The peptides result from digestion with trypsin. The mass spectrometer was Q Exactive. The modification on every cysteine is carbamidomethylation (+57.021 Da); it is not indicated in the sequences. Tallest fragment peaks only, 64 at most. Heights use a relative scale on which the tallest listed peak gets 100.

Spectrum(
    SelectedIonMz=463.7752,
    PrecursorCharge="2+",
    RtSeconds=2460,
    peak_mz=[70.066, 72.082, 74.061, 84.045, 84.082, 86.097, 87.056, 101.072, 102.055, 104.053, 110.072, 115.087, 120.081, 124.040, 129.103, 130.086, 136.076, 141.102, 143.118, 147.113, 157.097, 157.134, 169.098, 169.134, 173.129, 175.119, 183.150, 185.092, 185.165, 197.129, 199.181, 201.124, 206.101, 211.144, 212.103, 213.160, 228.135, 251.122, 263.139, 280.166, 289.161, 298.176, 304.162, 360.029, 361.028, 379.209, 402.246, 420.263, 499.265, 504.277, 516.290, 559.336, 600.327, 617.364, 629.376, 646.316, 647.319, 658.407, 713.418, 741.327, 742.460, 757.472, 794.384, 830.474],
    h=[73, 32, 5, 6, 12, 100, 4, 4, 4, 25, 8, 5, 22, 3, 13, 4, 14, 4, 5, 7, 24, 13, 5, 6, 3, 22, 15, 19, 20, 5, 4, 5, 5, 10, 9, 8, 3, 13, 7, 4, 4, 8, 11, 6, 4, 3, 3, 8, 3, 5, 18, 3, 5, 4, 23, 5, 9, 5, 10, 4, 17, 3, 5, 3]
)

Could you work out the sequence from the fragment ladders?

A neutral mass of 925.536 Da follows from the precursor at m/z 463.7752 with charge 2+.

From a start of water plus a proton (19.018), the y ions read from the C-terminal end:
y1 175.119: +156.101 = R
y2 289.161: +114.042 = N
y3 402.246: +113.085 = L/I
y4 516.290: +114.044 = N
y5 629.376: +113.086 = L/I
y6 742.460: +113.084 = L/I
Last y ion to whole peptide (MH+): 184.08 = a gap consistent with P + S

The b ions, taken from the N-terminus, build up from a proton (1.007):
b2 185.092: +184.085 = a gap consistent with P + S
b3 298.176: +113.084 = L/I

Partial sequence: <184.085>LLNLNR. L = Leu or Ile.

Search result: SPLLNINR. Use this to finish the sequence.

Gap 184.085 -> SP (184.085)
The peptide's calculated mass is 925.535 Da.

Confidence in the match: 0.99
Peak identities: 175.119: y1; 289.161: y2; 402.246: y3; 516.290: y4; 629.376: y5; 742.460: y6; 420.263: y7(2+); 185.092: b2; 298.176: b3; 499.265: y4-NH3; 280.166: b3-H2O; 157.097: a2; 183.150: int. PL-CO; 211.144: int. PL; 228.135: int. LN; 70.066: imm(P); 86.097: imm(L/I); 87.056: imm(N)